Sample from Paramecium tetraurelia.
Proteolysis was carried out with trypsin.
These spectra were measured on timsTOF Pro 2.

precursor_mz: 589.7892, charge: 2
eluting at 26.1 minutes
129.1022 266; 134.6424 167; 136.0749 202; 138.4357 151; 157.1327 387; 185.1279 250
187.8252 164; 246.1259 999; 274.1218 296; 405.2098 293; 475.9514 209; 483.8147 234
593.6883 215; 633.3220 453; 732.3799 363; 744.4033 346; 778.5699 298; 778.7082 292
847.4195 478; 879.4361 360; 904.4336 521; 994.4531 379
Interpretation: ALM[Oxidation]DVVESGNK
Reliability: high
Modified residues: oxidation on M3 | Formula: C48H83N13O19S | Precursor error: -0.9 ppm | Observed mass: 1177.564 Da | Order not fixed by the main ion series: A1-L2, D4-V5, V6-E7, S8-K11
Ions assigned: 129.1022 y1-H2O, 157.1327 a2, 185.1279 b2, 405.2098 y4, 633.3220 y6, 847.4195 y8, 994.4531 y9